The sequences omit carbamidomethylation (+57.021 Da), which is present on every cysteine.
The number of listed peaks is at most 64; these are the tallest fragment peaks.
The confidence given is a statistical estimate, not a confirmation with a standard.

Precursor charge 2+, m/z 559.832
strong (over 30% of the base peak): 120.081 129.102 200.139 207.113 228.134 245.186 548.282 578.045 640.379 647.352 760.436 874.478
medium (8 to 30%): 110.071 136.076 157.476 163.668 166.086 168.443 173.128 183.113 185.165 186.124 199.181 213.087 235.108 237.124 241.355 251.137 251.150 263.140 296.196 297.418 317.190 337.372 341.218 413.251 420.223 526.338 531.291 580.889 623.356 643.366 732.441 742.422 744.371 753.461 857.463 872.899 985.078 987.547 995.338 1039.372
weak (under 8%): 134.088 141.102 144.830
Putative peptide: SFGKGAVINLL
Estimated probability: 99%
PTMs: none; Calculated mass: 1117.6495 Da; Bonds covered: 6 of 10; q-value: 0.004; From protein: Nucleolar GTP-binding protein 2 (ngp-1, Q9XXN4); Position in protein: 303-313; Precursor neutral mass: 1117.649 Da; Cleavage: one end was not made by the enzyme
Interpreted peaks: 647.352 is b7+, 207.113 is a2+, 874.478 is b9+, 760.436 is b8+, 228.134 is internal IN, 120.081 is immonium F, 200.139 is internal IN-CO, 245.186 is y2+, 548.282 is b6+, 186.124 is internal GK, 742.422 is b8-H2O+, 235.108 is b2+, 732.441 is a8+, 420.223 is b4+, 341.218 is y3-H2O+

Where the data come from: The material is from Caenorhabditis elegans. Sample details: strain: syp-4::ha(ie29); gfp::cosa-1(meIs8); genotype: HA-tagged SYP-4, GFP-tagged COSA-1; material: meiotic nuclei from germline; time: young adult (48 hours after L1); medium: peptone-enriched nematode growth medium with E. coli OP50; treatment: bait: anti-HA antibody (SYP-4::HA); extract: anti-HA immunoprecipitation, in-gel digestion. Cleavage enzyme: chymotrypsin.